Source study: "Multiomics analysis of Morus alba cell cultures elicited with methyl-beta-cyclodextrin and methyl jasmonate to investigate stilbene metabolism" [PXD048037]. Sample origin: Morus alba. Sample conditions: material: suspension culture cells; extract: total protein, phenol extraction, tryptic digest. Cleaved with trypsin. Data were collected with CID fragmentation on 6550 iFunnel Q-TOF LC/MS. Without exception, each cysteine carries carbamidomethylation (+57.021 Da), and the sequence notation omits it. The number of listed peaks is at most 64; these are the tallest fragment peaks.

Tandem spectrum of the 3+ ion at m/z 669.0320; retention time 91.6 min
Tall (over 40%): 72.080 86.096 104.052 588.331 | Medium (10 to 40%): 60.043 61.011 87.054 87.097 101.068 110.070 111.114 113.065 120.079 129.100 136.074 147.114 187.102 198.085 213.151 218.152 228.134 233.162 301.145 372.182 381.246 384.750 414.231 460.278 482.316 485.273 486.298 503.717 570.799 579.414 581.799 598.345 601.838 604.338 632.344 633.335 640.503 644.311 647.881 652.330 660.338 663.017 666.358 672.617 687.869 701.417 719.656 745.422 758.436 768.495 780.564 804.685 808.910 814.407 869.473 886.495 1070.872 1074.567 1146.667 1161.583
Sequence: LFASNVLVSGMQGLGAEIAK
Confidence: high
Modified residues: none
Formula: C89H149N23O27S
Precursor error: +1.4 ppm
Ions assigned: imm V 72.080, imm L/I 86.096, imm N 87.054, imm M 104.052, imm F 120.079, y1-H2O+ 129.100, y1+ 147.114, y2+ 218.152, int GLG 228.134, a2+ 233.162, int SNVL 414.231, y4+ 460.278, y6+ 588.331, b6+ 632.344, p-H2O+++ 663.017, y7+ 701.417, b7+ 745.422, y8+ 758.436, y9-NH3+ 869.473, y9+ 886.495, y11+ 1074.567, y12+ 1161.583